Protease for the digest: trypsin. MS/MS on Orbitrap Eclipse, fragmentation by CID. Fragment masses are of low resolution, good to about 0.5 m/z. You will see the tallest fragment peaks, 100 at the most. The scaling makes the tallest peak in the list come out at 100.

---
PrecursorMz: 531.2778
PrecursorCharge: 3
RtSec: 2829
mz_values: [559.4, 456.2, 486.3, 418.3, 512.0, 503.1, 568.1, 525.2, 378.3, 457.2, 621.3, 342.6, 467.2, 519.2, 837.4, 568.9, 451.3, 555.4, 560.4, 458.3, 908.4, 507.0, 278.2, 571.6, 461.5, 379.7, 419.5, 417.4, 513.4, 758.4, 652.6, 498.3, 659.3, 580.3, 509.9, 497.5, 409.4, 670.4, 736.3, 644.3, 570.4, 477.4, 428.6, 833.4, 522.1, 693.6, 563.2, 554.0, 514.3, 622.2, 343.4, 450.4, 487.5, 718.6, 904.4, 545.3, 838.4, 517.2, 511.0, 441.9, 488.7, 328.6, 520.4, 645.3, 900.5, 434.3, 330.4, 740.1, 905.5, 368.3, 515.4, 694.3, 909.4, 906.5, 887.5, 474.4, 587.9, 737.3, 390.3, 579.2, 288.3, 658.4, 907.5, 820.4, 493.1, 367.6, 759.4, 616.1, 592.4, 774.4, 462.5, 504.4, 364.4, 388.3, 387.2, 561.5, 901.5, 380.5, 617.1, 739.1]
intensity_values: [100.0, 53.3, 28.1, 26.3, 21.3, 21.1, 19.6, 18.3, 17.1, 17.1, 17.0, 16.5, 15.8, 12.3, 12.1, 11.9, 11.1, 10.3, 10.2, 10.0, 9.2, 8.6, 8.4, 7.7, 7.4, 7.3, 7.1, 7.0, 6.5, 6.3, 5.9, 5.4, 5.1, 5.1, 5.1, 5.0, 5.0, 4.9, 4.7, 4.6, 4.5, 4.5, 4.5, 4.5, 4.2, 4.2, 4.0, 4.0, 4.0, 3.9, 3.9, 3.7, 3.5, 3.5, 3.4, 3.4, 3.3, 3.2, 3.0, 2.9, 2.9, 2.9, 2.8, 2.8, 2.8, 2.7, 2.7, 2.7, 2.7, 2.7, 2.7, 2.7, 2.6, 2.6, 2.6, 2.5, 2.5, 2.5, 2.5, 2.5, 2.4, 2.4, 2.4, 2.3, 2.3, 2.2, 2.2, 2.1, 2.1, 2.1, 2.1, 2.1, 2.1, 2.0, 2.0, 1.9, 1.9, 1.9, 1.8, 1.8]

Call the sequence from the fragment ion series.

With m/z 531.2778 and charge 3+, the precursor has a neutral mass of 1590.812 Da.

y ions: C-terminus first, starting mass water plus a proton (19.018):
y ion 458.3: +439.3 = a gap, not read here
y ion 621.3: +163.0 = Y
y ion 736.3: +115.0 = D
y ion 837.4: +101.1 = T
y ion 908.4: +71.0 = A
Difference between MH+ and the last y ion: 683.4 = a gap, not read here

b series, reading in from the N-terminus, initial value a proton (1.007):
b1 418.3: +417.3 = L/I with the terminal +304.21
b2 555.4: +137.1 = H

b 555.4 plus y 908.4 differs from the neutral mass plus two protons by 129.0 = E

What the steps support is (tmtpro)-LHEATDY(439.3 Da); they leave the rest open. Read L as L or I.

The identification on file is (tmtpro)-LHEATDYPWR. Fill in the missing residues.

PWR weighs 439.233, for the gap of 439.3.
Whole peptide: calculated 1590.812 Da, measured 1590.812.

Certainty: 0.99
Annotated peaks:
y3 458.3
y4 621.3
y5 736.3
y6 837.4
y7 908.4
y8^2 519.2
b1 418.3
b2 555.4
b2^2 278.2
b3^2 342.6
b4^2 378.3
b6^2 486.3
b7^2 568.1
a1 390.3
b1 M+1 419.5
y4 M+1 622.2
y5 M+1 737.3
y6 M+1 838.4
y7 M+1 909.4